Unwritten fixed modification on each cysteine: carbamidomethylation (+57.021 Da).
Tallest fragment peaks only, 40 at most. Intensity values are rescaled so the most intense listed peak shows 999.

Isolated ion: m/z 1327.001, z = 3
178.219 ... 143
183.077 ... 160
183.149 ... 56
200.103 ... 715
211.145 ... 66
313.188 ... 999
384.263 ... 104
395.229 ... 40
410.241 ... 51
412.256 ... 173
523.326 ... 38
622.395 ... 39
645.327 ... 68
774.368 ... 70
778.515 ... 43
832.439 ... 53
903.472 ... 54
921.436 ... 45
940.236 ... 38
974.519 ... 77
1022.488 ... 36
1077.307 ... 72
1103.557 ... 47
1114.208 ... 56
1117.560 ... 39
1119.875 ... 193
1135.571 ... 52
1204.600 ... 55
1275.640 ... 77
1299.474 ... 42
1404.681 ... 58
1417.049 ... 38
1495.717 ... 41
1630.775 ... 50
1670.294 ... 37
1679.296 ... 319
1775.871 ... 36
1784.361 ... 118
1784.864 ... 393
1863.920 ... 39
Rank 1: AQLVPLPPSTYVEFTISGTDCVAKEATEAANCNLLAK
ID confidence: 90%
Mods: only the fixed ones; Molecular formula: C174H280N44O58S2; Matched intensity: 79%; Backbone bonds with an ion: 12 of 36; Observed mass: 3977.981 Da; Residues the ladder does not order: A1-Q2, P5-L6, P8-K24, N31-K37
Fragment annotation: 832.439: y7, 903.472: y8, 974.519: y9, 1103.557: y10, 1204.600: y11, 1275.640: y12, 1404.681: y13, 1630.775: y30²⁺, 1679.296: y31²⁺, 1784.361: y33²⁺, 200.103: b2, 313.188: b3, 412.256: b4, 622.395: b6, 1670.294: y31-H2O²⁺, 1775.871: y33-NH3²⁺, 183.077: b2-NH3, 395.229: b4-NH3, 384.263: a4, 183.149: internal PL-CO, 211.145: internal PL, 645.327: internal PPSTYV, 1784.864: y33²⁺ M+1

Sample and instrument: Organism(s): Macaca mulatta. Sample conditions: material: depleted plasma; health: cortical injury of primary motor cortex; time: 14 days after injury (before second infusion). Digestion enzyme: trypsin. MS2 spectra: HCD, acquired on Orbitrap Fusion Lumos.